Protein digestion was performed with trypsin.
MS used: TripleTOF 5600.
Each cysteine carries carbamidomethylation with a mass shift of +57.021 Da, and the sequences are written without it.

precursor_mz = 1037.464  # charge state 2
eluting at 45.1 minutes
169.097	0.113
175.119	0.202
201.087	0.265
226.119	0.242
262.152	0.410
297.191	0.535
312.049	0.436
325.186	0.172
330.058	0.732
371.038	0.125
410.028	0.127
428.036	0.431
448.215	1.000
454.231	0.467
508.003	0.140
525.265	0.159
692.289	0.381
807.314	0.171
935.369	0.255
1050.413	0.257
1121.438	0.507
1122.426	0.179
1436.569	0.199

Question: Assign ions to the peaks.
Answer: 175.119 = y(1), 262.152 = y(2), 448.215 = y(4), 692.289 = y(6), 807.314 = y(7), 935.369 = y(8), 1050.413 = y(9), 1121.438 = y(10), 1436.569 = y(13), 201.087 = b(2), 169.097 = int(PA), 226.119 = int(PAG), 325.186 = int(PAGV), 454.231 = int(PAGVE)

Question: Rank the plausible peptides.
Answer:
  AELPAGVESVADQDEN[+0.9840]GESR (98%)

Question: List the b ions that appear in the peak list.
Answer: b2.

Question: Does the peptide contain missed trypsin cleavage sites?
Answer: None.

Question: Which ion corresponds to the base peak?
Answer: The signal at m/z 448.215 corresponds to y(4), namely the last 4 residues (GESR), charge 1+.